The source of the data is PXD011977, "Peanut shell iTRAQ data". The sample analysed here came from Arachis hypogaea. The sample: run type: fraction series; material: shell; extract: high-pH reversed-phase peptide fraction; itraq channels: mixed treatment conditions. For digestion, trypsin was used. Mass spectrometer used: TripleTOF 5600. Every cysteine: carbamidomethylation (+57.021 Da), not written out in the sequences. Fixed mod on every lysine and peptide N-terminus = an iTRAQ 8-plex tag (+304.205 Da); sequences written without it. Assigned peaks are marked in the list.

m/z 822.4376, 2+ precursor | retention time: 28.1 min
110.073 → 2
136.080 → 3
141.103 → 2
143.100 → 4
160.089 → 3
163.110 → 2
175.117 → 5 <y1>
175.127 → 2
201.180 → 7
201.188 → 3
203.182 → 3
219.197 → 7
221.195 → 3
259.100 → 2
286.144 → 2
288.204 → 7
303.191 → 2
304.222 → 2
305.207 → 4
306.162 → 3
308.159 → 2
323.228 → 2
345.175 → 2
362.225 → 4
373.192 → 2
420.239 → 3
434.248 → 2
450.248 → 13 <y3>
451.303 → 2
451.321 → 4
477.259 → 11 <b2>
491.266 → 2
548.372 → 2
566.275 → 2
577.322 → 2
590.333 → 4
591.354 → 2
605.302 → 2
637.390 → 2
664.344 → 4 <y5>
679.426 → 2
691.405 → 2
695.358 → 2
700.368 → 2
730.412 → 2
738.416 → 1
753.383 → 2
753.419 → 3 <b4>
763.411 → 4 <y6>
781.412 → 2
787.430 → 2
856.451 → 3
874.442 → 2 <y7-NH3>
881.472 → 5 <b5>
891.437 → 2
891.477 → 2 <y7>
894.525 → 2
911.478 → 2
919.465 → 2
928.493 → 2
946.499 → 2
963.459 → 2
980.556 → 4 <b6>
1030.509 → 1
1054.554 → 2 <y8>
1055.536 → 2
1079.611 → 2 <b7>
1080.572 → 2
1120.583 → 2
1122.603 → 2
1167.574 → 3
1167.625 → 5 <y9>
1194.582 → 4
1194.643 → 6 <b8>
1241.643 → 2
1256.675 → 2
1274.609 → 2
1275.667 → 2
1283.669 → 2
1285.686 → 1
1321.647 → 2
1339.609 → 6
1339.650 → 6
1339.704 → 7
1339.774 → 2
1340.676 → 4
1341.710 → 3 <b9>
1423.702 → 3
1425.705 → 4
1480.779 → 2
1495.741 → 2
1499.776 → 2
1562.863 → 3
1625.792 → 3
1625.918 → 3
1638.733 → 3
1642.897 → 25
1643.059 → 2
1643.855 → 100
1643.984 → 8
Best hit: GDLYQVVDFQR
Match confidence: 0.99
Next best: nothing close
Chemical formula: C67[13C]7H114N19[15N]O22
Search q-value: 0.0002
Source protein: CN hydrolase domain-containing protein (Ahy_B10g105925, A0A444X977)
Location: 370-380
Organism: Arachis hypogaea
Order taken from the database: G1-D2